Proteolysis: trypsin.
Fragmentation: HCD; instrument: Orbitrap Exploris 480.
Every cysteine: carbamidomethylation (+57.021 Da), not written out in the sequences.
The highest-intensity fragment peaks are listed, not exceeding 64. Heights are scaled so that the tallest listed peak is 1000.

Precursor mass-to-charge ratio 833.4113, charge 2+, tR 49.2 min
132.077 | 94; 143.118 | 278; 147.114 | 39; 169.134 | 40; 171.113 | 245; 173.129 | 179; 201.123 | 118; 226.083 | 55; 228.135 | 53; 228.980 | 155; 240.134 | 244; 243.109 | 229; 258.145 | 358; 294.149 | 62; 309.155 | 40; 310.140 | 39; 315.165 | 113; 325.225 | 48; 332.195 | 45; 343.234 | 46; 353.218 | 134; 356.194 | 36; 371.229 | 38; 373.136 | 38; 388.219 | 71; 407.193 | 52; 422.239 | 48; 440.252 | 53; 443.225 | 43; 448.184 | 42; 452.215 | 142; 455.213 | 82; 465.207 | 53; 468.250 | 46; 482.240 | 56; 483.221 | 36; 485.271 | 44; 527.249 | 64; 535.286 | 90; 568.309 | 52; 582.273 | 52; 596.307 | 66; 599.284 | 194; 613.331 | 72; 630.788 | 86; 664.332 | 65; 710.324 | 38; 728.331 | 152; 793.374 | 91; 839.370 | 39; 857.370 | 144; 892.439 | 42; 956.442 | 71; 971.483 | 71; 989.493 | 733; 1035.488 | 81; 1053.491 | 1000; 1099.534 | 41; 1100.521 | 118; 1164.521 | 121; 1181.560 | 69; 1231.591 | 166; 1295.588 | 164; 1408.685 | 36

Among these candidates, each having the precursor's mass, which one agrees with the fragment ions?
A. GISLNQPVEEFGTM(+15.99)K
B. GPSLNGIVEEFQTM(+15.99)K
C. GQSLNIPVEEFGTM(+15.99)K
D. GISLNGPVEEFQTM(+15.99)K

Which one? A, GISLNQPVEEFGTM(+15.99)K. Matching the b and y ions to the spectrum gives 17 for A, 3 for B, 10 for C and 9 for D.

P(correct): 99%
Peaks accounted for:
143.118 a2
147.114 y1
171.113 b2
173.129 internal IS-CO
201.123 internal IS
228.135 internal LN
240.134 b3-H2O
243.109 internal NQ
258.145 b3
294.149 y2
315.165 internal SLN
343.234 a4
353.218 b4-H2O
356.194 internal LNQ
371.229 b4
388.219 y4-CH4SO
443.225 internal SLNQ
452.215 y4
455.213 internal PVEE
468.250 b5-NH3
485.271 b5
527.249 y9^2
535.286 y5-CH4SO
582.273 y10-H2O^2
596.307 b6-NH3
599.284 y5
613.331 b6
664.332 y6-CH4SO
710.324 y6-H2O
728.331 y6
793.374 y7-CH4SO
839.370 y7-H2O
857.370 y7
892.439 y8-CH4SO
956.442 y8
989.493 y9-CH4SO
1035.488 y9-H2O
1053.491 y9
1164.521 y10-NH3
1181.560 y10
1231.591 y11-CH4SO
1295.588 y11
1408.685 y12